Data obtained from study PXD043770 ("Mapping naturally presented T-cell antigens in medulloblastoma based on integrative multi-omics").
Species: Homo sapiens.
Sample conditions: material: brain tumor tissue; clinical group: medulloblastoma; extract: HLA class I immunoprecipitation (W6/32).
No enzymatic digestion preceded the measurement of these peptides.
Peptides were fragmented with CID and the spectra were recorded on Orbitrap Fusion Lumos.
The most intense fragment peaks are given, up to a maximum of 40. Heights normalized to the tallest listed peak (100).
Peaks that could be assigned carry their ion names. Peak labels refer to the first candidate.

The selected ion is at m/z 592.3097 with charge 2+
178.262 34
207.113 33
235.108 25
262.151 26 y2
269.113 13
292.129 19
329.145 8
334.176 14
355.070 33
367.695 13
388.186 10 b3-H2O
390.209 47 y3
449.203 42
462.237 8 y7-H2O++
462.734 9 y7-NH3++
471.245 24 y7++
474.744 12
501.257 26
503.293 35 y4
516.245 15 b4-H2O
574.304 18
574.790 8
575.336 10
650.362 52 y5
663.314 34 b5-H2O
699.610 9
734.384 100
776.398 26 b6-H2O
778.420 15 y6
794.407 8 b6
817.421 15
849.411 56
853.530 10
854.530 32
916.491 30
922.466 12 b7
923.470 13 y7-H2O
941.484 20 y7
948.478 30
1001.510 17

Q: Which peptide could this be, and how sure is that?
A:
- EIYQFLQSR, probability 0.99
Probable second peptide in the scan: SFVDPGERLY [z=2] - 235.108 b2 | 334.176 b3 | 449.203 b4 | 734.384 y6 | 849.411 y7 | 948.478 y8 | 1001.510 b9